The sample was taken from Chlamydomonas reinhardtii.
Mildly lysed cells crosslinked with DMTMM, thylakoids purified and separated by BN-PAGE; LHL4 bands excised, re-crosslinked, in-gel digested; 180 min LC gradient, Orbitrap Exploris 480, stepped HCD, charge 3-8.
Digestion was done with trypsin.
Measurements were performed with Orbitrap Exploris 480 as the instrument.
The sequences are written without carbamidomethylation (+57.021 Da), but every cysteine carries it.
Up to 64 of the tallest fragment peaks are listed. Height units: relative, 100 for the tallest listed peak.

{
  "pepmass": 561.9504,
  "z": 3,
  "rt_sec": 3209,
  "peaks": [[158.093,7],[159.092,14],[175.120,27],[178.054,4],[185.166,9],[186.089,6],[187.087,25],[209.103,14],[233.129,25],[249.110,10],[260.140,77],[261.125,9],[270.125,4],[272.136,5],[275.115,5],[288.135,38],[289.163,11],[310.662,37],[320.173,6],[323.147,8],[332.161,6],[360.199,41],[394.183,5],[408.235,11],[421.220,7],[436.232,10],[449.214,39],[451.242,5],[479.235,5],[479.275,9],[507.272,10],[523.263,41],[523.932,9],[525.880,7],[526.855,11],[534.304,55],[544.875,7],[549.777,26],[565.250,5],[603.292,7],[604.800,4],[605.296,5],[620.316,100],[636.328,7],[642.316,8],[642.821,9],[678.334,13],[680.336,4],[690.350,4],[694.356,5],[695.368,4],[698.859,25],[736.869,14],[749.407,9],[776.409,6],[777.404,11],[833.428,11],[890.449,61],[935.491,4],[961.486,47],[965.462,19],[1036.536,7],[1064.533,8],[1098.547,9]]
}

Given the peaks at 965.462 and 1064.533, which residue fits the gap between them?
A gap of 99.071 fits valine (V), residue mass 99.068.

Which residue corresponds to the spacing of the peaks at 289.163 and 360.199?
Gap 71.036: alanine (A), residue mass 71.037.

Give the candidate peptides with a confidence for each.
{"TWLGQHAGGGVPYAGGR": "very high"}

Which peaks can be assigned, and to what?
y1-NH3 at 158.093; W immonium at 159.092; y1 at 175.120; int GQ at 186.089; int HA at 209.103; int PY-CO at 233.129; a2 at 260.140; int PY at 261.125; b2-H2O at 270.125; y3-NH3 at 272.136; b2 at 288.135; y3 at 289.163; y6++ at 310.662; int GQH at 323.147; int PYA at 332.161; y4 at 360.199; int GQHA at 394.183; int LGQH at 436.232; y5 at 523.263; y12++ at 549.777; y6-NH3 at 603.292; y13-NH3++ at 605.296; y6 at 620.316; y14++ at 642.316; y14++ 13C at 642.821; y15-NH3++ at 690.350; y15++ at 698.859; y8 at 776.409; y9 at 833.428; y10 at 890.449; y11 at 961.486; b10 at 965.462; a11 at 1036.536; b11 at 1064.533; y12 at 1098.547

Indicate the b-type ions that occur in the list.
b2, b10 and b11.

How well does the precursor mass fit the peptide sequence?
From the calculated m/z, 561.9499, an error of +1.0 ppm follows.